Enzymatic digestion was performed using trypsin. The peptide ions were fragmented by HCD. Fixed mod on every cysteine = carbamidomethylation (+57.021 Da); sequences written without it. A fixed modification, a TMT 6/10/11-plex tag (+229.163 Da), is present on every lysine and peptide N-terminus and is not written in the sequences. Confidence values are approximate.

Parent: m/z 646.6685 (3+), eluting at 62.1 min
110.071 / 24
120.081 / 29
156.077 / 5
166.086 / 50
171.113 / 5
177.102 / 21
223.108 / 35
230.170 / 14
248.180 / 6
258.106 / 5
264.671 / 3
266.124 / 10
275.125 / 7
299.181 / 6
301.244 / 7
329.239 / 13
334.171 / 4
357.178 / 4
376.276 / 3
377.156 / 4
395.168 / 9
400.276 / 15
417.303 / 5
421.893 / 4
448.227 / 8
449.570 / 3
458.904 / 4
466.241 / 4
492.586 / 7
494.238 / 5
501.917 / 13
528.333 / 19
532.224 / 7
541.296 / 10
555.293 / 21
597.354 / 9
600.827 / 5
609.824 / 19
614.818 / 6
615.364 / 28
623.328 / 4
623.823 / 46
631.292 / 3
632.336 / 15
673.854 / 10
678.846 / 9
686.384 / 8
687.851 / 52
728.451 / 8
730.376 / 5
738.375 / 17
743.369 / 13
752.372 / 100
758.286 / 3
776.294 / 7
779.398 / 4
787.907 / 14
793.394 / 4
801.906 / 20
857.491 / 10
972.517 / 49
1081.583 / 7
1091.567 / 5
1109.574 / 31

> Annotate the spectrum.
y1 at 166.086, y2 at 223.108, b1 at 329.239, b2 at 400.276, b3 at 528.333, b4 at 615.364, b5 at 728.451, b6 at 857.491, b7 at 972.517, b8 at 1109.574, b8^2 at 555.293, b9^2 at 623.823, b10^2 at 687.851, b11^2 at 752.372, b12^2 at 801.906, b4-H2O at 597.354, b8-H2O at 1091.567, b9-H2O^2 at 614.818, b10-H2O^2 at 678.846, b11-H2O^2 at 743.369, b12-NH3^2 at 793.394, a1 at 301.244, a8 at 1081.583, IG internal at 171.113, QE internal at 258.106, HQ internal at 266.124, HH internal at 275.125, QEV internal at 357.178, HQE-H2O internal at 377.156, HQE internal at 395.168, HQEV internal at 494.238, HHQE internal at 532.224, imm(H) at 110.071, imm(F) at 120.081, intact tag at 230.170

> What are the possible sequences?
VAQSIEDHHQEVIGF
Estimated confidence: 99%
Close rivals: -